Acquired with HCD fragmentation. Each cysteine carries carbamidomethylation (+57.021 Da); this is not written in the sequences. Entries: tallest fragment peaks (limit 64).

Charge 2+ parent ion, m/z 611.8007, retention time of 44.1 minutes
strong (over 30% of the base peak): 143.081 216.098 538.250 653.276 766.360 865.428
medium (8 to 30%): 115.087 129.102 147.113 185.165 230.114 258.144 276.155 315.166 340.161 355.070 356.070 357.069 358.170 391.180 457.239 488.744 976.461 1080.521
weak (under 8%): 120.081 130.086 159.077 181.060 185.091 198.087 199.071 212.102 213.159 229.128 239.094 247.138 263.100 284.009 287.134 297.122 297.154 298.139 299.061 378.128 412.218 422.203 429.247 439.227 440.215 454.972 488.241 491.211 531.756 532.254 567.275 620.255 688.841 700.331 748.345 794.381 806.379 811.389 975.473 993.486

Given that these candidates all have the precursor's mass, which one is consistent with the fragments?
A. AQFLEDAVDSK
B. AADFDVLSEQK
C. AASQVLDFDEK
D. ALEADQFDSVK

Answer C: AASQVLDFDEK. b and y ions matched in the spectrum: 1 for A, 3 for B, 13 for C and 1 for D.

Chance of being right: 99%
Fragment assignments:
a2: 115.087
F immonium: 120.081
y1-H2O: 129.102
y1-NH3: 130.086
b2: 143.081
y1: 147.113
int AS: 159.077
int VL-CO: 185.165
int SQ-H2O: 198.087
b3-H2O: 212.102
int VL: 213.159
int SQ: 216.098
b3: 230.114
y2-H2O: 258.144
int DF: 263.100
y2: 276.155
int ASQ: 287.134
int SQV-H2O: 297.154
int SQV: 315.166
b4-H2O: 340.161
b4: 358.170
int DFD: 378.128
y3: 391.180
a5: 429.247
b5-H2O: 439.227
b5-NH3: 440.215
b5: 457.239
y8-H2O++: 488.241
int LDFD: 491.211
y9-H2O++: 531.756
y9-NH3++: 532.254
y4: 538.250
y10-H2O++: 567.275
y5: 653.276
y6-H2O: 748.345
y6: 766.360
y7: 865.428
y8-H2O: 975.473
y8-NH3: 976.461
y8: 993.486
y9: 1080.521